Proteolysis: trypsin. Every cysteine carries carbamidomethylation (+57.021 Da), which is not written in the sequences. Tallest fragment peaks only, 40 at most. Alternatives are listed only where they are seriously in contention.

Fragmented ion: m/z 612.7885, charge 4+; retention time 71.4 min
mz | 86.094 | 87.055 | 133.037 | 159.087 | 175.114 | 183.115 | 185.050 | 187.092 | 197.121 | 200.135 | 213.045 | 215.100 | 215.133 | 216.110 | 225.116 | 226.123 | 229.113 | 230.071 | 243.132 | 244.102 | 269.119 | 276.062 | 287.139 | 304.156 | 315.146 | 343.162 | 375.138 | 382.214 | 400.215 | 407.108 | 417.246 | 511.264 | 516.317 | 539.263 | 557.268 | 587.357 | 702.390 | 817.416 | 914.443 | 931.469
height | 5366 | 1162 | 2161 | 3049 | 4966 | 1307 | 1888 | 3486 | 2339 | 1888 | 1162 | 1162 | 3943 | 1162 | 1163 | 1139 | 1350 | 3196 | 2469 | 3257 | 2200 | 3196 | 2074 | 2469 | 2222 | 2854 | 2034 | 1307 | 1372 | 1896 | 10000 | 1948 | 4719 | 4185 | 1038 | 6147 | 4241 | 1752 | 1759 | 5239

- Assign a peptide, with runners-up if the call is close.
  ELAGWMCDVLDNINDDAVIER (confident)

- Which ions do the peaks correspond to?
  - L/I immonium, 86.094
- N immonium, 87.055
- y1, 175.114
- int(DV), 215.100
- a2, 215.133
- b2-H2O, 225.116
- b2, 243.132
- int(CD), 276.062
- y2-NH3, 287.139
- y2, 304.156
- int(AGW), 315.146
- int(LDN), 343.162
- int(CDV), 375.138
- y3-NH3, 400.215
- int(MCD), 407.108
- y3, 417.246
- y4, 516.317
- b5-H2O, 539.263
- b5, 557.268
- y5, 587.357
- y6, 702.390
- y7, 817.416
- y8-NH3, 914.443
- y8, 931.469

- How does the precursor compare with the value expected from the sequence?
  Calculated m/z 612.7847 implies an error of +6.2 ppm.